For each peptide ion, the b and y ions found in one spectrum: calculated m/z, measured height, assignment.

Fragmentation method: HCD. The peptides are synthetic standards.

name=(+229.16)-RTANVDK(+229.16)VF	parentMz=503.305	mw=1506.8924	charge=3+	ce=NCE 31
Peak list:
166.086(156) (y_1)
193.639(62) (b_1++)
244.163(62) (b_2++)
265.155(62) (y_2)
279.682(31) (b_3++)
336.703(187) (b_4++)
386.237(31) (b_5++)
443.751(999) (b_6++)
622.413(593) (y_3)
671.914(94) (b_8++)
672.399(219) (b_4)
737.440(375) (y_4)
836.508(94) (y_5)
886.494(219) (b_6)
950.551(31) (y_6)
1021.588(31) (y_7)

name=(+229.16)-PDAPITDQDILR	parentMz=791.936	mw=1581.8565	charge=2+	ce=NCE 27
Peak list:
175.119(200) (y_1)
288.203(30) (y_2)
401.287(420) (y_3)
442.250(999) (b_2)
513.287(280) (b_3)
516.314(20) (y_4)
644.373(430) (y_5)
723.424(70) (b_5)
824.472(30) (b_6)
860.447(20) (y_7)
939.498(200) (b_7)
1070.584(100) (y_9)
1141.621(210) (y_10)
1182.584(100) (b_9)
1256.648(10) (y_11)

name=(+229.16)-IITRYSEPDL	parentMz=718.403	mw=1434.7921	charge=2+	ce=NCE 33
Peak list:
247.129(30) (y_2)
343.254(150) (b_1)
344.182(280) (y_3)
438.779(30) (b_5++)
456.338(60) (b_2)
482.295(30) (b_6++)
546.816(519) (b_7++)
557.386(20) (b_3)
595.343(60) (b_8++)
652.856(999) (b_9++)
879.421(10) (y_7)
980.468(50) (y_8)
1092.625(70) (b_7)
1093.552(120) (y_9)

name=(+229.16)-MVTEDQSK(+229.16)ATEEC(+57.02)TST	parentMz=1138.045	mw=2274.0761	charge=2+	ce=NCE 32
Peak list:
361.211(659) (b_1)
460.279(519) (b_2)
468.176(70) (y_4)
561.327(160) (b_3)
689.376(390) (b_8++)
690.369(260) (b_4)
724.895(450) (b_9++)
775.418(310) (b_10++)
805.396(999) (b_5)
839.940(919) (b_11++)
904.461(779) (b_12++)
933.455(180) (b_6)
984.476(599) (b_13++)
1020.487(110) (b_7)
1035.000(579) (b_14++)
1078.516(460) (b_15++)
1255.604(70) (y_9)
1342.636(90) (y_10)
1448.782(60) (b_9)
1470.694(200) (y_11)

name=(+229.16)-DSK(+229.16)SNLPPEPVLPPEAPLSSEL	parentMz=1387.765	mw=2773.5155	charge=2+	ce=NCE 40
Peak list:
261.145(40) (y_2)
345.197(120) (b_1)
348.177(10) (y_3)
432.229(40) (b_2)
435.209(50) (y_4)
645.345(310) (y_6)
716.383(90) (y_7)
789.487(150) (b_3)
811.961(100) (b_11++)
868.503(30) (b_12++)
876.519(110) (b_4)
942.478(60) (y_9)
990.562(999) (b_5)
1039.531(430) (y_10)
1103.646(759) (b_6)
1200.699(60) (b_7)
1426.794(120) (b_9)
1622.915(30) (b_11)
1736.000(30) (b_12)

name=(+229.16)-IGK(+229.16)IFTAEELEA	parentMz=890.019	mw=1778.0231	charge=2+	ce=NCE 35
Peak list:
219.098(20) (y_2)
343.254(70) (b_1)
400.276(20) (b_2)
559.871(190) (b_6++)
595.389(170) (b_7++)
659.910(529) (b_8++)
724.432(999) (b_9++)
757.534(40) (b_3)
780.974(240) (b_10++)
845.495(160) (b_11++)
870.618(30) (b_4)
1017.686(20) (b_5)
1118.734(20) (b_6)
1189.771(20) (b_7)
1318.813(30) (b_8)
1436.783(10) (y_11)
1447.856(30) (b_9)

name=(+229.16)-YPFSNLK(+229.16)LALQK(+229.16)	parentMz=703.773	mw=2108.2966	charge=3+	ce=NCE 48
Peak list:
376.276(569) (y_1)
393.234(999) (b_1)
490.286(70) (b_2)
504.334(320) (y_2)
579.902(20) (y_6++)
617.418(230) (y_3)
636.444(20) (y_7++)
637.355(80) (b_3)
654.889(90) (b_7++)
688.456(240) (y_4)
693.466(20) (y_8++)
711.431(40) (b_8++)
724.387(60) (b_4)
736.982(20) (y_9++)
746.950(20) (b_9++)
801.540(150) (y_5)
838.430(150) (b_5)
859.042(40) (y_11++)
951.514(60) (b_6)
1158.797(10) (y_6)

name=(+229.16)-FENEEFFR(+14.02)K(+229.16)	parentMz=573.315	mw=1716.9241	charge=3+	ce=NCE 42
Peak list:
273.700(40) (y_2++)
347.234(50) (y_3++)
376.276(999) (y_1)
377.239(310) (b_1)
420.768(250) (y_4++)
485.290(150) (y_5++)
506.281(310) (b_2)
546.393(10) (y_2)
549.811(30) (y_6++)
606.832(80) (y_7++)
620.324(290) (b_3)
671.354(90) (y_8++)
749.367(340) (b_4)
840.529(20) (y_4)
878.409(370) (b_5)
969.572(20) (y_5)
1025.478(120) (b_6)
1098.615(10) (y_6)
1172.546(30) (b_7)
1212.657(10) (y_7)

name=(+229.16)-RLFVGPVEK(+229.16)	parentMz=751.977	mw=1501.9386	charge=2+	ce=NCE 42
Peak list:
376.276(999) (y_1)
386.271(829) (b_1)
401.760(40) (b_5++)
450.287(70) (b_6++)
499.355(130) (b_2)
505.318(480) (y_2)
564.342(20) (b_8++)
646.424(180) (b_3)
701.440(390) (y_4)
745.492(120) (b_4)
758.461(729) (y_5)
802.514(120) (b_5)
857.529(250) (y_6)
998.635(40) (b_7)
1004.598(140) (y_7)
1117.682(170) (y_8)
1127.677(230) (b_8)

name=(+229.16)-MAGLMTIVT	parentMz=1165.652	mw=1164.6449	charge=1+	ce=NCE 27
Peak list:
361.211(60) (b_1)
432.248(90) (b_2)
489.269(60) (b_3)
602.353(250) (b_4)
733.394(360) (b_5)
834.442(539) (b_6)
947.526(859) (b_7)
1046.594(999) (b_8)

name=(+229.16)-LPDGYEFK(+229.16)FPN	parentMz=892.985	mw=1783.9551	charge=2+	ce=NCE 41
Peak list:
133.061(10) (y_1)
230.114(240) (y_2)
343.254(999) (b_1)
377.182(40) (y_3)
440.307(30) (b_2)
555.334(500) (b_3)
612.355(100) (b_4)
704.897(160) (b_8++)
734.440(110) (y_4)
775.419(140) (b_5)
778.432(40) (b_9++)
881.508(100) (y_5)
904.461(260) (b_6)
1010.551(50) (y_6)
1051.530(140) (b_7)
1230.636(80) (y_8)
1442.715(90) (y_10)